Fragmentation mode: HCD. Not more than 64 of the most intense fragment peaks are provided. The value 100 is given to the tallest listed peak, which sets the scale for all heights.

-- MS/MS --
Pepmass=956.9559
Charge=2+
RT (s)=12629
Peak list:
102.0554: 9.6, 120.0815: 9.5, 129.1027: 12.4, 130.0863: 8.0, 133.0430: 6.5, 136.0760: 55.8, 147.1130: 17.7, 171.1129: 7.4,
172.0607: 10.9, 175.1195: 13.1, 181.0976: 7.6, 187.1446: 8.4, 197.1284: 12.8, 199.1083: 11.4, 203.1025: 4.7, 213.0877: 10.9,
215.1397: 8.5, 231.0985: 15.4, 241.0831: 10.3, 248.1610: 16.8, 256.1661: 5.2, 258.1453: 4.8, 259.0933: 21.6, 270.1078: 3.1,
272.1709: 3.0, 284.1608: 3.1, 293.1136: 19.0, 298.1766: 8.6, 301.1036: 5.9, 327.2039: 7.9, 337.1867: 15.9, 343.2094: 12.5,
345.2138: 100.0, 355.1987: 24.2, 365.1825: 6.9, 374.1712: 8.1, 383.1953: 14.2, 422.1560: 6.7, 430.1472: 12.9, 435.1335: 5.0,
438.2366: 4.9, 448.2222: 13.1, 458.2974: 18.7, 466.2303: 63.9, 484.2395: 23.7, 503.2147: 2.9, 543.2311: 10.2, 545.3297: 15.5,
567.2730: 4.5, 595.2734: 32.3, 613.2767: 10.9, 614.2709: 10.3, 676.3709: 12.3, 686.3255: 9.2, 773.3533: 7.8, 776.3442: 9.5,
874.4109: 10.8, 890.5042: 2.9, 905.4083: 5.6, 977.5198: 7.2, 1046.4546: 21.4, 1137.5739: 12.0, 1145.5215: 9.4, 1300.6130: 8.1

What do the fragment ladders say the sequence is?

The neutral mass of the precursor (m/z 956.9559, 2+) is 1911.897 Da.

Series: y; read from: C-terminus; start: water plus a proton (19.018):
y1 147.1130: +128.0952 = K
y2 248.1610: +101.0480 = T
y3 345.2138: +97.0528 = P
y4 458.2974: +113.0836 = L/I
y5 545.3297: +87.0323 = S
y6 676.3709: +131.0412 = M
y8 890.5042: +214.1333 = maybe L/I + T; order not shown
y9 977.5198: +87.0156 = S
y11 1300.6130: +323.0932 = maybe C(+57.02) + Y; order not shown
MH+ - last y ion: 612.29 = a gap that this step does not resolve

b-ion ladder, read starting at the N-terminus, from a single proton (1.007):
b ion 270.1078: +269.1005 = a gap that this step does not resolve
b ion 383.1953: +113.0875 = L/I
b ion 484.2395: +101.0442 = T
b ion 613.2767: +129.0372 = E
b ion 776.3442: +163.0675 = Y

Given the precursor mass, the b ion at 776.3442 and the y ion at 977.5198 break bonds that are 160.05 apart: C(+57.02)

These steps get as far as [269.1005 Da]LTEYC(+57.02)S[214.1333 Da]MSLPTK, leaving the gaps open. Each L may be isoleucine.

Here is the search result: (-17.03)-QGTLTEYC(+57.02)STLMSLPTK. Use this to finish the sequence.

(-17.03)-QGT weighs 269.101, for the gap of 269.1005.
TL weighs 214.132, for the gap of 214.1333.
Whole peptide: calculated 1911.896 Da, measured 1911.897.

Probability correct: 0.98
Peaks accounted for:
345.2138  y3
466.2303  b5-H2O
136.0760  Y immonium
595.2734  b6-H2O
355.1987  a4
484.2395  b5
293.1136  internal-EY
458.2974  y4
147.1130  y1
248.1610  y2
545.3297  y5
231.0985  internal-TE
383.1953  b4
197.1284  internal-TL-H2O
129.1027  y1-H2O
676.3709  y6
1137.5739  y10
199.1083  internal-PT
613.2767  b6
213.0877  internal-TE-H2O
102.0554  E immonium
776.3442  b7
298.1766  internal-SLP
215.1397  internal-TL
187.1446  internal-TL-CO
1300.6130  y11
130.0863  y1-NH3
327.2039  y3-H2O
181.0976  internal-PT-H2O
171.1129  internal-PT-CO
977.5198  y9
365.1825  b4-H2O
133.0430  C(cam) immonium
203.1025  internal-TE-CO
270.1078  b3
890.5042  y8